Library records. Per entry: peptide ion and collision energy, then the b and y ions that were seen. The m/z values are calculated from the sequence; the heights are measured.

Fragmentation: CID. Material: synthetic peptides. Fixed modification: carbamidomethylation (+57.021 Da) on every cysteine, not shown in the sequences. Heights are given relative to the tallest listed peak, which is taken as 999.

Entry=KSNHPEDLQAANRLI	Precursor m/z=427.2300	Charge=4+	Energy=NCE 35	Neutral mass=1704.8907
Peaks
132.102/11 [y1]; 156.417/1 [b4+++]; 165.592/1 [b3++];
201.147/3 [y3++]; 216.134/1 [b2]; 234.122/1 [b4++];
245.186/8 [y2]; 258.169/13 [y4++]; 282.648/3 [b5++];
293.687/97 [y5++]; 347.169/8 [b6++]; 350.505/242 [b9+++];
374.184/362 [b10+++]; 393.235/8 [y7++]; 397.863/273 [b11+++];
401.287/33 [y3]; 404.683/36 [b7++]; 435.878/6 [b12+++];
449.777/12 [y8++]; 459.581/4 [y12+++]; 461.225/112 [b8++];
467.236/7 [b4]; 497.595/8 [y13+++]; 507.291/6 [y9++];
515.330/537 [y4]; 525.254/267 [b9++]; 525.606/568 [b14+++];
560.773/999 [b10++]; 564.289/3 [b5]; 586.367/145 [y5];
596.291/32 [b11++]; 620.338/3 [y11++]; 653.313/1 [b12++];
657.404/165 [y6]; 693.331/4 [b6]; 731.363/4 [b13++];
785.463/1 [y7]; 787.905/1 [b14++]; 789.405/1 [y14++];
808.358/1 [b7]; 921.442/1 [b8]
//

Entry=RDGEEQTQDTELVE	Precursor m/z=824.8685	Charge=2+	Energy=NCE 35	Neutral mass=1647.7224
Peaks
247.129/26 [y2]; 272.135/4 [b2]; 329.157/4 [b3];
360.213/27 [y3]; 458.199/42 [b4]; 489.255/15 [y4];
530.221/5 [b9++]; 580.744/15 [b10++]; 587.242/48 [b5];
590.303/19 [y5]; 645.266/185 [b11++]; 701.808/823 [b12++];
705.330/17 [y6]; 715.301/90 [b6]; 751.342/999 [b13++];
816.348/12 [b7]; 833.389/9 [y7]; 934.436/33 [y8];
944.407/115 [b8]; 1059.434/63 [b9]; 1062.495/15 [y9];
1160.481/54 [b10]; 1191.538/8 [y10]; 1289.524/146 [b11];
1320.580/1 [y11]; 1377.602/3 [y12]; 1402.608/201 [b12];
1501.677/7 [b13]
//

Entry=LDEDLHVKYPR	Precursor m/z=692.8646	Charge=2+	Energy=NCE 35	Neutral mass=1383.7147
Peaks
229.118/40 [b2]; 272.172/144 [y2]; 358.161/30 [b3];
362.169/22 [b6++]; 400.232/81 [y6++]; 435.235/415 [y3];
456.774/306 [y7++]; 473.188/119 [b4]; 514.288/201 [y8++];
557.282/11 [b9++]; 563.330/610 [y4]; 578.809/999 [y9++];
586.272/66 [b5]; 636.323/172 [y10++]; 662.398/608 [y5];
723.331/222 [b6]; 799.457/421 [y6]; 822.399/408 [b7];
912.541/143 [y7]; 950.494/140 [b8]; 1027.568/79 [y8];
1113.557/79 [b9]; 1156.611/26 [y9]; 1210.610/69 [b10];
1271.638/16 [y10]
//

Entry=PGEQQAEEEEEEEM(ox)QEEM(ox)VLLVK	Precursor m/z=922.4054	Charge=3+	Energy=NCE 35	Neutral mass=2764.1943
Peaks
284.124/48 [b3]; 286.213/38 [y5++]; 359.265/745 [y3];
412.183/182 [b4]; 424.252/33 [y7++]; 472.349/432 [y4];
540.241/237 [b5]; 552.802/222 [y9++]; 571.418/339 [y5];
611.278/396 [b6]; 626.320/381 [y10++]; 690.841/220 [y11++];
718.453/371 [y6]; 740.321/963 [b7]; 819.884/271 [y13++];
847.496/999 [y7]; 869.364/699 [b8]; 884.405/175 [y14++];
948.926/69 [y15++]; 976.538/740 [y8]; 998.406/925 [b9];
1013.448/135 [y16++]; 1077.969/240 [y17++]; 1104.597/443 [y9];
1127.449/652 [b10]; 1177.517/98 [y19++]; 1251.632/426 [y10];
1256.491/819 [b11]; 1306.067/101 [y21++]; 1380.675/204 [y11];
1385.534/875 [b12]; 1509.718/104 [y12]; 1514.577/513 [b13];
1638.760/11 [y13]; 1661.612/209 [b14]; 1789.671/159 [b15];
1918.713/77 [b16]
//

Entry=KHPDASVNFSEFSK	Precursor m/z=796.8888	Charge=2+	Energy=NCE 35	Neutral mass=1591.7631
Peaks
234.145/8 [y2]; 266.161/71 [b2]; 363.214/5 [b3];
368.193/1 [b7++]; 381.213/25 [y3]; 425.214/2 [b8++];
478.241/25 [b4]; 479.237/9 [y8++]; 498.749/2 [b9++];
510.256/7 [y4]; 542.265/2 [b10++]; 549.278/16 [b5];
558.272/2 [y10++]; 597.288/26 [y5]; 606.786/5 [b11++];
615.786/4 [y11++]; 636.310/7 [b6]; 664.312/128 [y12++];
680.320/17 [b12++]; 723.836/632 [b13++]; 732.841/999 [y13++];
735.378/26 [b7]; 744.356/15 [y6]; 849.421/7 [b8];
858.399/39 [y7]; 957.468/18 [y8]; 996.490/17 [b9];
1044.500/35 [y9]; 1083.522/7 [b10]; 1115.537/98 [y10];
1212.564/26 [b11]; 1230.564/76 [y11]; 1327.616/762 [y12];
1359.633/16 [b12]; 1446.665/9 [b13]; 1464.675/8 [y13]
//

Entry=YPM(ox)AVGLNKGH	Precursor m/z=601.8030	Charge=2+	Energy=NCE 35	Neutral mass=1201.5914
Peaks
213.098/133 [y2]; 261.123/61 [b2]; 313.174/5 [y6++];
341.193/63 [y3]; 362.709/16 [y7++]; 398.227/7 [y8++];
408.159/64 [b3]; 455.236/138 [y4]; 471.745/411 [y9++];
479.196/182 [b4]; 495.758/4 [b9++]; 520.271/999 [y10++];
524.268/25 [b10++]; 568.320/88 [y5]; 578.264/419 [b5];
625.342/835 [y6]; 635.286/40 [b6]; 724.410/299 [y7];
748.370/70 [b7]; 795.447/281 [y8]; 862.413/41 [b8];
942.483/159 [y9]; 990.508/113 [b9]; 1039.535/6 [y10];
1047.529/184 [b10]
//

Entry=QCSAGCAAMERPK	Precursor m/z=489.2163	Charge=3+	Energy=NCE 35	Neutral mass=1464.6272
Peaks
147.113/6 [y1]; 200.637/34 [y3++]; 244.166/81 [y2];
265.158/5 [y4++]; 289.096/22 [b2]; 330.679/67 [y5++];
366.197/79 [y6++]; 376.129/21 [b3]; 400.267/47 [y3];
401.716/69 [y7++]; 447.166/459 [b4]; 481.731/22 [y8++];
504.187/27 [b5]; 510.242/617 [y9++]; 529.309/79 [y4];
545.760/327 [y10++]; 589.276/999 [y11++]; 611.742/57 [b11++];
660.268/168 [b12++]; 660.350/168 [y5]; 664.218/16 [b6];
669.292/42 [y12++]; 731.387/57 [y6]; 735.255/11 [b7];
802.424/24 [y7]; 806.292/7 [b8]; 937.332/1 [b9];
962.455/1 [y8]; 1066.375/2 [b10]; 1337.576/1 [y12]
//

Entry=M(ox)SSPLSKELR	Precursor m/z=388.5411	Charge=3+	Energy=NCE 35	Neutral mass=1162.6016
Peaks
144.605/4 [y2++]; 175.119/63 [y1]; 209.126/4 [y3++];
235.075/91 [b2]; 273.174/146 [y4++]; 288.203/372 [y2];
316.690/972 [y5++]; 322.107/15 [b3]; 373.232/151 [y6++];
374.189/29 [b7++]; 417.246/239 [y3]; 419.159/16 [b4];
421.758/577 [y7++]; 438.710/90 [b8++]; 465.274/840 [y8++];
508.790/999 [y9++]; 532.244/19 [b5]; 545.341/46 [y4];
619.276/9 [b6]; 632.373/69 [y5]; 745.457/6 [y6];
747.371/5 [b7]; 842.509/6 [y7]; 876.413/1 [b8]
//

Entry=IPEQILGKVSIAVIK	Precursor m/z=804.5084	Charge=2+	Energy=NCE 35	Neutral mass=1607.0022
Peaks
260.197/60 [y2]; 340.187/80 [b3]; 359.265/64 [y3];
365.247/19 [y7++]; 429.295/80 [y8++]; 430.302/84 [y4];
440.269/107 [b8++]; 468.245/188 [b4]; 489.803/139 [b9++];
514.347/99 [y10++]; 533.319/40 [b10++]; 543.386/70 [y5];
581.329/370 [b5]; 625.379/145 [b12++]; 630.419/330 [y6];
634.919/299 [y12++]; 694.413/215 [b6]; 699.440/418 [y13++];
729.487/444 [y7]; 731.456/774 [b14++]; 747.966/999 [y14++];
751.435/265 [b7]; 857.582/109 [y8]; 879.530/148 [b8];
914.603/571 [y9]; 978.598/181 [b9]; 1027.687/561 [y10];
1065.630/101 [b10]; 1140.771/84 [y11]; 1178.714/75 [b11];
1249.751/67 [b12]; 1268.830/84 [y12]; 1348.820/473 [b13];
1397.873/41 [y13]; 1461.904/351 [b14]; 1494.925/17 [y14]
//

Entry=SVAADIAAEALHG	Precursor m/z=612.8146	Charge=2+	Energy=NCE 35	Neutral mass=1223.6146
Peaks
187.108/81 [b2]; 213.098/181 [y2]; 258.145/135 [b3];
299.153/3 [y6++]; 326.182/112 [y3]; 329.182/101 [b4];
334.672/1 [y7++]; 391.214/3 [y8++]; 397.219/427 [y4];
444.209/141 [b5]; 448.727/13 [y9++]; 484.246/9 [y10++];
519.764/206 [y11++]; 526.262/459 [y5]; 557.293/424 [b6];
569.299/33 [y12++]; 575.299/720 [b12++]; 597.299/750 [y6];
628.330/217 [b7]; 668.336/999 [y7]; 699.367/215 [b8];
781.420/268 [y8]; 828.410/286 [b9]; 896.447/426 [y9];
899.447/133 [b10]; 967.484/232 [y10]; 1012.531/284 [b11];
1038.521/641 [y11]; 1137.590/1 [y12]
//

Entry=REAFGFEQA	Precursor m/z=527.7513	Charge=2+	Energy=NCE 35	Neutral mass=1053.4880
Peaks
218.114/96 [y2]; 281.143/1 [b5++]; 286.151/24 [b2];
347.156/89 [y3]; 354.677/77 [b6++]; 357.188/101 [b3];
419.198/489 [b7++]; 483.227/999 [b8++]; 494.225/28 [y4];
504.257/187 [b4]; 551.246/64 [y5]; 561.278/91 [b5];
698.314/77 [y6]; 708.346/437 [b6]; 769.352/18 [y7];
837.389/346 [b7]; 965.448/18 [b8]
//

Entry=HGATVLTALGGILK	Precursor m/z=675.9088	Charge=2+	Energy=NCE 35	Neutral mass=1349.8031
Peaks
195.088/130 [b2]; 260.197/108 [y2]; 266.125/171 [b3];
336.226/2 [y7++]; 367.172/183 [b4]; 373.281/43 [y3];
376.208/19 [b8++]; 430.302/112 [y4]; 432.751/34 [b9++];
443.292/6 [y9++]; 461.261/70 [b10++]; 466.241/316 [b5];
487.324/318 [y5]; 489.772/82 [b11++]; 543.350/21 [y11++];
546.314/45 [b12++]; 579.325/357 [b6]; 600.408/251 [y6];
602.856/19 [b13++]; 607.379/7 [y13++]; 671.445/80 [y7];
680.373/14 [b7]; 751.410/201 [b8]; 772.493/646 [y8];
864.494/206 [b9]; 885.577/999 [y9]; 921.515/90 [b10];
978.537/276 [b11]; 984.645/473 [y10]; 1085.693/718 [y11];
1091.621/320 [b12]; 1156.730/570 [y12]; 1204.705/183 [b13];
1213.751/699 [y13]
//

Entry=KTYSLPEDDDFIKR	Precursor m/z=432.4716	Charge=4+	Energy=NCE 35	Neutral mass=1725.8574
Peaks
152.111/1 [y2++]; 175.119/6 [y1]; 197.110/2 [b3++];
208.653/1 [y3++]; 230.150/1 [b2]; 240.626/26 [b4++];
282.187/4 [y4++]; 297.168/26 [b5++]; 303.214/5 [y2];
303.487/5 [y7+++]; 339.700/6 [y5++]; 345.695/13 [b6++];
346.501/6 [y8+++]; 378.852/999 [y9+++]; 393.213/3 [b3];
397.214/8 [y6++]; 410.216/12 [b7++]; 416.298/11 [y3];
416.547/11 [y10+++]; 445.558/3 [y11+++]; 454.727/26 [y7++];
467.729/3 [b8++]; 480.245/85 [b4]; 499.912/3 [y12+++];
518.256/12 [b13+++]; 519.249/50 [y8++]; 533.595/18 [y13+++];
563.366/2 [y4]; 567.775/595 [y9++]; 582.756/2 [b10++];
593.329/224 [b5]; 624.317/1 [y10++]; 656.291/1 [b11++];
667.833/1 [y11++]; 678.393/1 [y5]; 690.382/1 [b6];
712.833/1 [b12++]; 749.365/4 [y12++]; 776.880/1 [b13++];
793.420/1 [y6]; 819.425/1 [b7]; 908.447/1 [y7];
934.452/1 [b8]; 1037.490/1 [y8]
//